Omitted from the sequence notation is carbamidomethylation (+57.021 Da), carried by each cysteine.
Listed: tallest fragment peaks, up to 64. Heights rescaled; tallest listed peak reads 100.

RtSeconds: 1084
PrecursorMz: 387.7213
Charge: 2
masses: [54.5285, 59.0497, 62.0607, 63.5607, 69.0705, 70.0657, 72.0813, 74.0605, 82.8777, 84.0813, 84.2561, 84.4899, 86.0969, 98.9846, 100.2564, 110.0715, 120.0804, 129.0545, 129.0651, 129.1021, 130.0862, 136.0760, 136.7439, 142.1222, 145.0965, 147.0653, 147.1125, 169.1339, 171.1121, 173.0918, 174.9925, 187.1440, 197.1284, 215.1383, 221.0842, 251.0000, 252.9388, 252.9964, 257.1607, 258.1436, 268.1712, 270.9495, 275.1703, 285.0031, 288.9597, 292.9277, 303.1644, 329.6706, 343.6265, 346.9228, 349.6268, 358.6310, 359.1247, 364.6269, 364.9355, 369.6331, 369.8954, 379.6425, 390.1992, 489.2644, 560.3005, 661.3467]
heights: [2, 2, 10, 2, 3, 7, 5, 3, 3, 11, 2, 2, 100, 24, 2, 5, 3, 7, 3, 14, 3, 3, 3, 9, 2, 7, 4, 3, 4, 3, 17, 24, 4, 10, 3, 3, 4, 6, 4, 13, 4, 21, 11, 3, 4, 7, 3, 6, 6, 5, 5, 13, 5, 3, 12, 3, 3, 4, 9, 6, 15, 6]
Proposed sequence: ITAVDQK
Estimated probability: 99%
Elemental formula: C33H59N9O12
Theoretical neutral mass: 773.4283 Da
Explained intensity: 50%
Source protein: OxdC1 (BATR1942_09125, A0ABM5LXZ9)
Species: Bacillus atrophaeus
Precursor neutral mass: 773.428 Da
Fragment annotation:
86.0969 immonium L/I
187.1440 a2
560.3005 y5
129.1021 y1-H2O
258.1436 y2-NH3
275.1703 y2
84.0813 immonium K-NH3
215.1383 b2
390.1992 y3
489.2644 y4
661.3467 y6
72.0813 immonium V
147.1125 y1
257.1607 y2-H2O
197.1284 b2-H2O
171.1121 AV internal
173.0918 TA internal
130.0862 y1-NH3
74.0605 immonium T
145.0965 TA-CO internal

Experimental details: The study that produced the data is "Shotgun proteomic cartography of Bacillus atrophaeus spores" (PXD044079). Source organism: Bacillus atrophaeus ATCC 9372. Sample details: strain: ATCC 9372; material: spores; extract: SDS-PAGE single band, trypsin digest. Protease: trypsin. Measurements were performed with Q Exactive HF as the instrument.